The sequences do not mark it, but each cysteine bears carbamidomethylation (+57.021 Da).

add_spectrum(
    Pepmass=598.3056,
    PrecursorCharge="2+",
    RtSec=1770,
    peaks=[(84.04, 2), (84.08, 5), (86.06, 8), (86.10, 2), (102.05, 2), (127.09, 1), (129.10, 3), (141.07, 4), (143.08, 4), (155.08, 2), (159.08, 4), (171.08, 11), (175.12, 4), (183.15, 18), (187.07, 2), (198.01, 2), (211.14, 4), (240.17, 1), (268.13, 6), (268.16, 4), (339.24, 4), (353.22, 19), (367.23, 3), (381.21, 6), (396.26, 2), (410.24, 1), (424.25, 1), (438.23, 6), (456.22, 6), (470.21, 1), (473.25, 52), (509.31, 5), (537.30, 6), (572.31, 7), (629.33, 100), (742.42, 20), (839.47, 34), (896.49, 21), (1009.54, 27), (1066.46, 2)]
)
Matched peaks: 175.12 is y1 +R | 473.25 is y4 +P[Oxidation]GQ | 572.31 is y5 +V | 629.33 is y6 +G | 742.42 is y7 +I | 839.47 is y8 +P | 896.49 is y9 +G | 1009.54 is y10 +P[Oxidation] | 187.07 is b2 +GE | 456.22 is y4-NH3 | 159.08 is a2 | 127.09 is internal-GP-CO | 143.08 is internal-P[Oxidation]G-CO | 155.08 is internal-GP | 171.08 is internal-P[Oxidation]G | 183.15 is internal-PI-CO | 211.14 is internal-PI | 268.13 is internal-P[Oxidation]GP | 268.16 is internal-GPI | 367.23 is internal-PIGV | 381.21 is internal-P[Oxidation]GPI | 438.23 is internal-P[Oxidation]GPIG | 537.30 is internal-P[Oxidation]GPIGV | 84.04 is immonium E-H2O | 86.10 is immonium L/I | 102.05 is immonium E
Top hit: GEP[Oxidation]GPIGVP[Oxidation]GQR
Est. probability: 0.75
Observed mass: 1194.597 Da

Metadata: The biological material was derived from Schistosoma mansoni. Sample conditions: material: esophageal fragment of adult worm; time: adult, 45 days after mouse infection. Digestion was done with trypsin. Tandem mass spectra were obtained on Q Exactive HF.